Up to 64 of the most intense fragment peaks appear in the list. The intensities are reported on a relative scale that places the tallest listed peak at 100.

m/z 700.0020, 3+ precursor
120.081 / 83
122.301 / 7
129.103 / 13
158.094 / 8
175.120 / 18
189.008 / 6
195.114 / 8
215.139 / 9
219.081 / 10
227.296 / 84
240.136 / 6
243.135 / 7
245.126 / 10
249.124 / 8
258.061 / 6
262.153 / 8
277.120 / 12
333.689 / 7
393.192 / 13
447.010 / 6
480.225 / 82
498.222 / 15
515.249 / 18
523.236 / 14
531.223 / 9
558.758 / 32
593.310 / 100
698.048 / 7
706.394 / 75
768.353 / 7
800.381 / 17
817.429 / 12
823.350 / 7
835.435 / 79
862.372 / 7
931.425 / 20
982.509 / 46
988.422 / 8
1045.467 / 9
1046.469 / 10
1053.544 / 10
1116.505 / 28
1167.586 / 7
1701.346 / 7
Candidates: {"KEEQPTSMNAFELISMSR": "secure, 99%"}
Mods: none
Theoretical neutral mass: 2096.9871 Da
Explained intensity: 81%
Bonds covered: 12 of 17
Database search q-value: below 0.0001
Peak labels:
120.081 → imm(F)
158.094 → y1-NH3
175.120 → y1
215.139 → internal EL-CO
219.081 → internal SM
240.136 → b2-H2O
243.135 → internal EL
245.126 → y2-NH3
249.124 → b4-H2O++
262.153 → y2
277.120 → internal FE
393.192 → y3
480.225 → y4
498.222 → b4-NH3
515.249 → b4
523.236 → b9++
531.223 → internal PTSMN
558.758 → b10++
593.310 → y5
706.394 → y6
800.381 → b7
817.429 → y7-H2O
835.435 → y7
931.425 → b8
982.509 → y8
1045.467 → b9
1046.469 → b9 iso1
1053.544 → y9
1116.505 → b10
1167.586 → y10

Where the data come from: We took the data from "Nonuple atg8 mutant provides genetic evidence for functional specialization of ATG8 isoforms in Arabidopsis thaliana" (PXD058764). Material from Arabidopsis thaliana was analysed. Sample details: strain: Col-0; material: seedlings, 7-day-old; extract: streptavidin pull-down of biotinylated proteins, on-bead trypsin digest. Peptides were produced with trypsin as the protease. Which instrument and fragmentation? Orbitrap Exploris 480 and HCD.